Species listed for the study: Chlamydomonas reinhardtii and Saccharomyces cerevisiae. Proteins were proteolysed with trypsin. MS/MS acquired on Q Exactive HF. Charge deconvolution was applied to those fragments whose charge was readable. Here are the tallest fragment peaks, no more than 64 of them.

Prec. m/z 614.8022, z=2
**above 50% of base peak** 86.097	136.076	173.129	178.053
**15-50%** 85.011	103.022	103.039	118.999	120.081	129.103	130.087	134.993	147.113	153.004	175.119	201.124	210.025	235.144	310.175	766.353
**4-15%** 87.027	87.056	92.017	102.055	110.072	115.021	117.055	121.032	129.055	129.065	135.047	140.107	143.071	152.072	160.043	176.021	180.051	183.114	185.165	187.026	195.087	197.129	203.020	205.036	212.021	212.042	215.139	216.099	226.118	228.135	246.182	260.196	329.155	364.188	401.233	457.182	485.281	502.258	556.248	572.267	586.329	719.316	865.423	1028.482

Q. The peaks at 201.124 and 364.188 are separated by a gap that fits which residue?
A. Gap: 163.064 | Match: tyrosine (Y) | Residue mass: 163.063

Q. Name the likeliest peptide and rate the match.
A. SLYVGHFDYK (99%)

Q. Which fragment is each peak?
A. 86.097 (immonium L/I), 110.072 (immonium H), 120.081 (immonium F), 129.103 (y1-H2O), 130.087 (y1-NH3), 136.076 (immonium Y), 147.113 (y1), 173.129 (a2), 183.114 (b2-H2O), 201.124 (b2), 310.175 (y2), 364.188 (b3), 457.182 (int(GHFD)), 572.267 (y4), 766.353 (y6), 865.423 (y7), 1028.482 (y8)

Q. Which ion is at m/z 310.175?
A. The ion observed at m/z 310.175 is y2. It represents the last 2 residues (YK), charge 1+.

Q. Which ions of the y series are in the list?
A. y1, y2, y4, y6, y7 and y8.

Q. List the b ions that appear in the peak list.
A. b2 and b3.